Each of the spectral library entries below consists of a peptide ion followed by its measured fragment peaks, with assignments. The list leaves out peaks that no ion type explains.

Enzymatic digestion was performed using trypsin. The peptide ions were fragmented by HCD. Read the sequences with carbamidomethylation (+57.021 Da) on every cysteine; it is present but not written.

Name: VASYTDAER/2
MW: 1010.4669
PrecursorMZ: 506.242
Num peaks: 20
72.082 100 imm V
74.061 4 imm T
84.045 19 imm E-H2O
88.040 3 imm D
102.056 12 imm E
112.087 6 imm R-NH3
136.076 21 imm Y
143.118 27 a(2)
158.092 6 y(1)-NH3
171.113 22 b(2)
175.119 30 y(1)
240.134 4 b(3)-H2O
258.145 7 b(3)
375.199 10 y(3)
412.184 5 y(7)-H2O^2
490.229 6 y(4)
591.273 16 y(5)
754.333 6 y(6)
841.371 25 y(7)
912.409 9 y(8)
P(correct): 99%

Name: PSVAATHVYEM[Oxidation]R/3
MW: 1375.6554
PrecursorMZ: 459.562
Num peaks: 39
102.056 11 imm E
104.053 8 imm M
110.072 100 imm H
136.076 7 imm Y
157.097 54 a(2)
167.081 16 b(2)-H2O
175.119 19 y(1)
185.092 48 b(2)
217.101 4 y(3)-H2O^2
266.150 7 b(3)-H2O
284.160 6 b(3)
310.151 5 int ATH
322.153 8 y(2)
323.669 5 b(7)-H2O^2
329.183 5 int SVAA
332.675 10 b(7)^2
355.197 5 b(4)
381.189 5 int AATH
387.200 4 y(3)-CH4SO
393.699 20 y(6)-CH4SO^2
425.699 8 y(6)^2
438.226 7 precursor-CH4SO^3
444.224 7 y(7)-CH4SO^2
476.221 7 y(7)^2
511.739 5 y(8)^2
515.260 16 y(9)-CH4SO^2
547.257 10 y(9)^2
550.263 36 y(4)-CH4SO
564.793 10 y(10)-CH4SO^2
596.794 7 y(10)^2
608.308 13 y(11)-CH4SO^2
614.261 22 y(4)
640.314 9 y(11)^2
649.332 36 y(5)-CH4SO
713.331 15 y(5)
786.392 18 y(6)-CH4SO
850.392 7 y(6)
887.440 12 y(7)-CH4SO
958.475 10 y(8)-CH4SO
P(correct): 99%

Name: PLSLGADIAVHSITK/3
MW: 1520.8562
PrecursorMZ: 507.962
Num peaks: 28
110.072 69 imm H
129.103 60 y(1)-H2O
130.087 38 y(1)-NH3
147.113 53 y(1)
183.149 100 a(2)
211.144 55 b(2)
230.150 15 y(2)-H2O
240.134 10 int SLG-H2O
242.151 7 int LGA
244.093 7 int GAD
248.161 11 y(2)
258.145 17 int SLG
280.166 7 b(3)-H2O
293.171 7 y(5)^2
298.177 18 b(3)
300.156 7 int ADI
343.233 7 y(3)-H2O
357.178 8 int LGAD
395.205 7 int AVHS
448.278 13 y(4)
556.308 8 y(11)^2
585.335 17 y(5)
654.347 15 b(7)
684.403 11 y(6)
755.447 27 y(7)
868.533 7 y(8)
983.545 7 y(9)
1111.598 10 y(11)
P(correct): 99%